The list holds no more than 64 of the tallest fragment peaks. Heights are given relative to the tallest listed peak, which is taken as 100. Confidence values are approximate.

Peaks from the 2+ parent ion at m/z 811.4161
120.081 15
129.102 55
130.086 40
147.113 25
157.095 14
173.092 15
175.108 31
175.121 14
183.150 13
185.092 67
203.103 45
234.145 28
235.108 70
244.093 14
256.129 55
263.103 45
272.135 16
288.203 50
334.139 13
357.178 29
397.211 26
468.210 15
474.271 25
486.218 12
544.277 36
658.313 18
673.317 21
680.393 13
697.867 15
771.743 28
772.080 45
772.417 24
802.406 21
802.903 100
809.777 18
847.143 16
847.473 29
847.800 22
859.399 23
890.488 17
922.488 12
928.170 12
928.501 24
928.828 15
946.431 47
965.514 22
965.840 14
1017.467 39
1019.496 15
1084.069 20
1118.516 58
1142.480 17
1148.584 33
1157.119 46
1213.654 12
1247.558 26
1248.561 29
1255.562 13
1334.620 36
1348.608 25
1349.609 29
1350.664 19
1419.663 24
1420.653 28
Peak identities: y1 (175.121), y2 (288.203), y4 (474.271), y12 (1350.664), b2 (272.135), b6 (658.313), b9 (1019.496), b12 (1334.620), prec-H2O++ (802.406), prec-NH3++ (802.903), imm(F) (120.081)
Candidate sequences:
#1 RDAVSEFTIEGELR - 55%

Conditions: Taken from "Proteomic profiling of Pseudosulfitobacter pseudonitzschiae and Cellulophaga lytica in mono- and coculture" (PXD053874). The study's record names Cellulophaga lytica and Pseudosulfitobacter pseudonitzschiae. Experimental condition: material: cells from agar colonies; medium: RMAR agar (1.2% agar). Digestion was done with trypsin. MS/MS on Orbitrap Exploris 480, fragmentation by HCD.